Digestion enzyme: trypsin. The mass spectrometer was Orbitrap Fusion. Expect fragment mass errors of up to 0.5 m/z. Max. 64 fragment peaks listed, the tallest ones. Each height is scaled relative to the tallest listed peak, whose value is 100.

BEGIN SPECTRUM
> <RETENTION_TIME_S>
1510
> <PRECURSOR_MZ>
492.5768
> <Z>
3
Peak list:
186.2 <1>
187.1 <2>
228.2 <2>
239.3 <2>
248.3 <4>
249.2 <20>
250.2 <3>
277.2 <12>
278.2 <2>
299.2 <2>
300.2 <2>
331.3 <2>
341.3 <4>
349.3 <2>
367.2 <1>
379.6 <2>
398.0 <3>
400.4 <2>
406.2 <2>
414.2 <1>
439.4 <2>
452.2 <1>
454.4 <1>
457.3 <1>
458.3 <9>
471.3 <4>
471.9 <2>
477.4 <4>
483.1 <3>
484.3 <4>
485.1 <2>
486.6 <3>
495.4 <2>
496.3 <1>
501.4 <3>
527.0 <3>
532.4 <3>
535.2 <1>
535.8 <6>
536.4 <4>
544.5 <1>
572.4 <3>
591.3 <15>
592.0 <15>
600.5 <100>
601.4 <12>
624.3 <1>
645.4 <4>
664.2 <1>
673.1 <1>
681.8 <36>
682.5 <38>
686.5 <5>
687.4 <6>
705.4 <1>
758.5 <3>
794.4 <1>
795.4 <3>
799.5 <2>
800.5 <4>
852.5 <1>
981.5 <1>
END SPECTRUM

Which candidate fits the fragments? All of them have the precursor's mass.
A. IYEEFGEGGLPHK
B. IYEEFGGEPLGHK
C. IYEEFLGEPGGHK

Answer: C
Matched ions (b and y): 10 for A, 12 for B and 17 for C.

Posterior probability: 99%
Ions assigned: 600.5 y(11)++, 681.8 y(12)++, 249.2 a(2), 591.3 y(11)-H2O++, 277.2 b(2), 535.8 y(10)++, 248.3 y(5)++, 477.4 y(5)-H2O, 471.3 y(9)++, 795.4 b(6), 406.2 b(3), 495.4 y(5), 496.3 y(5) 13C